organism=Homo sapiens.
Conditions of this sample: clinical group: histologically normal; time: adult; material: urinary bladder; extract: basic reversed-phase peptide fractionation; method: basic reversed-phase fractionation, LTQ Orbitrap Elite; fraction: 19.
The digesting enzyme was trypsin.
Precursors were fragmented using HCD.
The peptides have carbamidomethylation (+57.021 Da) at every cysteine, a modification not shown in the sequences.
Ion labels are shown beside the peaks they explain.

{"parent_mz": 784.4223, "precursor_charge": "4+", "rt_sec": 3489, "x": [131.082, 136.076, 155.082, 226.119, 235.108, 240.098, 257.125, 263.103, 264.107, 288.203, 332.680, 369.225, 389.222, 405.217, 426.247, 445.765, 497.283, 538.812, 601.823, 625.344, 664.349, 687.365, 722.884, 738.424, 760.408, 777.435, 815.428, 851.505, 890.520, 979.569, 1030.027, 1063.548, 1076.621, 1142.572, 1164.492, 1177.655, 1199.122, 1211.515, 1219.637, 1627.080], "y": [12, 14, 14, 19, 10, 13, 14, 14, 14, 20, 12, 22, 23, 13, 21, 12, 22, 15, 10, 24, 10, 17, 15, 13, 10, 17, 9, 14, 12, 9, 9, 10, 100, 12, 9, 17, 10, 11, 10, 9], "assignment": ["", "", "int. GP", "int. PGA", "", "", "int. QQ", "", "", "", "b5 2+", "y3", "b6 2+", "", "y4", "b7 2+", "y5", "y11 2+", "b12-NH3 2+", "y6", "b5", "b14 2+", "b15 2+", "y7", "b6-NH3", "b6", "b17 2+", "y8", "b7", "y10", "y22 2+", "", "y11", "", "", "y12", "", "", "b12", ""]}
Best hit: QRHELLLGAGSGPGAGQQQATPGALLQAGPPR isolated at M+1 [leaning] / QRHELLLGAGSGPGAGQQ[Deamidated]QATPGALLQAGPPR [doubtful] / QRHELLLGAGSGPGAGQQQ[Deamidated]ATPGALLQAGPPR [doubtful]
Protein match: U5 small nuclear ribonucleoprotein 40 kDa protein (SNRNP40, Q96DI7); Protein positions: 20-51; Organism: Homo sapiens